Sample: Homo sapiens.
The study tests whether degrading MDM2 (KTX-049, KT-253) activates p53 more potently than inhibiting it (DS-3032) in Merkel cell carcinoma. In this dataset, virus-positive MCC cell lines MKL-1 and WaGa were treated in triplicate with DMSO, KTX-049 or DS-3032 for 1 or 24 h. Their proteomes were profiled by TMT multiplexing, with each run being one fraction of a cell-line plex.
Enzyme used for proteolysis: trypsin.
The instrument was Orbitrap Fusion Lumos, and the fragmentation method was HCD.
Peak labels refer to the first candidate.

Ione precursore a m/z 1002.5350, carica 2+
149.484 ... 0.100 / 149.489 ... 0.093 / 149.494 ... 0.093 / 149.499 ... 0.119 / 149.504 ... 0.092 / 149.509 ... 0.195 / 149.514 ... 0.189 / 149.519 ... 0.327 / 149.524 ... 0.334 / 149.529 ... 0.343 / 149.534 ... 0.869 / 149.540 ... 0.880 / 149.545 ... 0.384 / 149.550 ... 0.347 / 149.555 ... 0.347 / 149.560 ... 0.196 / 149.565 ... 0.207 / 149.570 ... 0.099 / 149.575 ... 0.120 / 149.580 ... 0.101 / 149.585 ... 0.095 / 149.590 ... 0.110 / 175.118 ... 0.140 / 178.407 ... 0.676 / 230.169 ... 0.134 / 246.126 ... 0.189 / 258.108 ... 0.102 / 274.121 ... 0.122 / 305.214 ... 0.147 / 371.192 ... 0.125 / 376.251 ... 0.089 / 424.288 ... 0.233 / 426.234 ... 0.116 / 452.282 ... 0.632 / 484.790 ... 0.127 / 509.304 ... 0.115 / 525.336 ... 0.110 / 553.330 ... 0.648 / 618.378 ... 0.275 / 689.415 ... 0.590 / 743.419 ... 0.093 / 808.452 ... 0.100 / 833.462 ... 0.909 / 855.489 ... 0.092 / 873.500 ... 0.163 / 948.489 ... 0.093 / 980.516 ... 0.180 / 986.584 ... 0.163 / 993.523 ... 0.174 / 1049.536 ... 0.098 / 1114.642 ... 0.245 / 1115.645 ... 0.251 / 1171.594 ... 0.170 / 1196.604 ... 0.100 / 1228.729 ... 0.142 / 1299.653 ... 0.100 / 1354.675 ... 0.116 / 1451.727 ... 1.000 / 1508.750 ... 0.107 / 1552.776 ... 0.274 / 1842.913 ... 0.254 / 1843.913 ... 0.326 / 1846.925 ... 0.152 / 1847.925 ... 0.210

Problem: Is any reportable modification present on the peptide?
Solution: Yes (a TMTpro tag on the N-terminus and deamidation on N8).

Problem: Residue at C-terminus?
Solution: That is arginine (R).

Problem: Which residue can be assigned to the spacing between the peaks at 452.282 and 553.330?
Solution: The two peaks differ by 101.048; this matches threonine (T), residue mass 101.048.

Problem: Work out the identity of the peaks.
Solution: 1451.73 -> y13; 833.46 -> y7; 553.33 -> b2; 452.28 -> b1; 1552.78 -> y14; 424.29 -> a1; 993.52 -> p-H2O++; 1171.59 -> b8; 305.21 -> tag ion; 175.12 -> y1; 1354.68 -> y12; 525.34 -> a2; 1196.60 -> y10; 1299.65 -> b9; 808.45 -> b5; 1049.54 -> y9; 948.49 -> y8

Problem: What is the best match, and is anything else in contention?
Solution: [+304.2071]-FTPGTFTN[+0.9840]QIQAAFR
P(correct): 0.90
Runners-up: n/a

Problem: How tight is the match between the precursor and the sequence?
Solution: Error in ppm: +5.9 (calculated m/z 1002.5291).

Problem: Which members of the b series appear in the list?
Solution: b1, b2, b5, b8 and b9.

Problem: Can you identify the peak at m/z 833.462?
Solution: The peak at m/z 833.462 comes from y7, that is, the last 7 residues (QIQAAFR), charge 1+.

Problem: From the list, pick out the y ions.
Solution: y1, y7, y8, y9, y10, y12, y13 and y14.